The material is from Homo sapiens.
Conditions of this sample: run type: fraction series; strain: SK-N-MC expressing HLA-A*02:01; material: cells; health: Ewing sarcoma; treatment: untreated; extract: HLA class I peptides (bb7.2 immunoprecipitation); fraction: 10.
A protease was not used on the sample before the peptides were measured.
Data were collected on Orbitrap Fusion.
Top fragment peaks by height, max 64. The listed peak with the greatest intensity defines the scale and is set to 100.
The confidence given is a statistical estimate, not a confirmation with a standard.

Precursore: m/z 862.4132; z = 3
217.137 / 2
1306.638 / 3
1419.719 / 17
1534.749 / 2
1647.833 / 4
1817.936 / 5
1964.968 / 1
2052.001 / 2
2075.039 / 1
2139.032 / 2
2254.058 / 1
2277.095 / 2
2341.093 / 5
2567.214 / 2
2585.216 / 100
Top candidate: MLSDSSM(ox)GLLDPSVEETFRADRL, 90%
Modified residues: oxidation on M7 | Chemical formula: C108H177N29O40S2 | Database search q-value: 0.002 | Protein: CREB-regulated transcription coactivator 3 (CRTC3, Q6UUV7) | Residues: 597-619 | Observed mass: 2584.218 Da | Residues whose order the peaks leave open: M1-L2, G8-L9, P12-L23
Peak annotations: 217.137: a2 | 1419.719: y12 | 1534.749: y13 | 1647.833: y14 | 1817.936: y16 | 1964.968: y17 | 2052.001: y18 | 2075.039: y19-CH4SO | 2139.032: y19 | 2254.058: y20 | 2277.095: y21-CH4SO | 2341.093: y21 | 2585.216: p